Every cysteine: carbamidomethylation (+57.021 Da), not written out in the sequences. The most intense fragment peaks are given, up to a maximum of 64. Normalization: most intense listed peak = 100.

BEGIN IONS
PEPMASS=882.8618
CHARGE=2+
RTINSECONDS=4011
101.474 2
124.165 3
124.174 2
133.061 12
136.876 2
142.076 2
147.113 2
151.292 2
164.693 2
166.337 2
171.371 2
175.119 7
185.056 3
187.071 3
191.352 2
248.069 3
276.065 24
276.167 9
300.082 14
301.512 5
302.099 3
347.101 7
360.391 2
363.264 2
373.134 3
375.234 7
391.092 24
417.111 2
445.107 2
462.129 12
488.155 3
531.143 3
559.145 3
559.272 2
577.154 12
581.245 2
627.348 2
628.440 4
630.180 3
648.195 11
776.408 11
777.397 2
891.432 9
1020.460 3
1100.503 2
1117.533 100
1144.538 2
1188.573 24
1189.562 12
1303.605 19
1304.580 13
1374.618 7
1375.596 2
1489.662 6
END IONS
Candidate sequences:
* DCDADAPEDQCIVTR | secure, 99%
Modifications: only the fixed ones
Formula: C68H109N21O30S2
Backbone bonds with an ion: 10 of 14
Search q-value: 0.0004
Protein match: Lysosomal cobalamin transport escort protein LMBD1 (LMBRD1, Q5ZI05)
Stretches of unproven order: D1-C2, P7-E8, Q10-I12
Fragment assignments:
y1 175.119
int. DA 187.071
a2 248.069
b2 276.065
y2 276.167
int. DAD 302.099
int. CDA 347.101
int. EDQ 373.134
y3 375.234
b3 391.092
b4 462.129
b5-18 559.145
y9^2 559.272
b5 577.154
b6-18 630.180
b6 648.195
y6 776.408
y7 891.432
y9-17 1100.503
y9 1117.533
y10 1188.573
y11 1303.605
y12 1374.618
y13 1489.662

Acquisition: Conditions of this sample: organism: Gallus gallus; fraction: high-pH fraction 7. Protein digestion was performed with trypsin. Instrument: Q Exactive, HCD.